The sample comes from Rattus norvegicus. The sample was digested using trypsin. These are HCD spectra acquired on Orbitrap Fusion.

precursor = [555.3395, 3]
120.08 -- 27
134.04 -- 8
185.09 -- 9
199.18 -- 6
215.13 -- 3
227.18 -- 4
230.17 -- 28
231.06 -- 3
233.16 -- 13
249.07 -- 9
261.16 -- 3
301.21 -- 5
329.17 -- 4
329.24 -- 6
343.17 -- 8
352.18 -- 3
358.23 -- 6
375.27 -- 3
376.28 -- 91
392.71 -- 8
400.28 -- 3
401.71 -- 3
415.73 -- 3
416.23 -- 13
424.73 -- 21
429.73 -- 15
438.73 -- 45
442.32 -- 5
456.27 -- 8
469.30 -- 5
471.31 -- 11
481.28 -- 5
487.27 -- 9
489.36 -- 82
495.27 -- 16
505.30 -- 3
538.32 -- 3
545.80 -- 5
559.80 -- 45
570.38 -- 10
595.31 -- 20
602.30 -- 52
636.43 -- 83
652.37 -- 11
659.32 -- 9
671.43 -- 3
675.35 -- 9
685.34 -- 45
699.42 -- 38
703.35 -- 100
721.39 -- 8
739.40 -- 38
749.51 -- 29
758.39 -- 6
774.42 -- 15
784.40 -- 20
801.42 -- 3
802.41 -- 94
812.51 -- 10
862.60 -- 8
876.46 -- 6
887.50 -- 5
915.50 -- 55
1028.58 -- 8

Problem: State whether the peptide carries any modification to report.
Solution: Yes; a TMT 6/10/11-plex tag on the N-terminus and a TMT 6/10/11-plex tag on K11.

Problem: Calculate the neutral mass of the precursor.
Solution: (m/z − 1.00728) × 3 = 1662.997 Da.

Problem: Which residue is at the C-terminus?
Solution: Lysine (K).

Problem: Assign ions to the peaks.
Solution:
* 120.08 = F immonium
* 199.18 = internal LL-CO
* 227.18 = internal LL
* 230.17 = whole tag
* 233.16 = internal LF-CO
* 261.16 = internal LF
* 301.21 = b1
* 376.28 = y1
* 416.23 = b2
* 487.27 = b3
* 489.36 = y2
* 602.30 = b4
* 636.43 = y3
* 675.35 = a5
* 685.34 = b5-H2O
* 703.35 = b5
* 749.51 = y4
* 774.42 = a6
* 784.40 = b6-H2O
* 802.41 = b6
* 862.60 = y5
* 887.50 = a7
* 915.50 = b7
* 1028.58 = b8

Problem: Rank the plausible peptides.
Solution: [TMT6plex]-ADADTVLLFLK[TMT6plex]
How sure: 99%

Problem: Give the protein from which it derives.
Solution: Sacsin (Sacs, D4A1D3), residues 300 to 310; it is shared, with other genes numbering 1.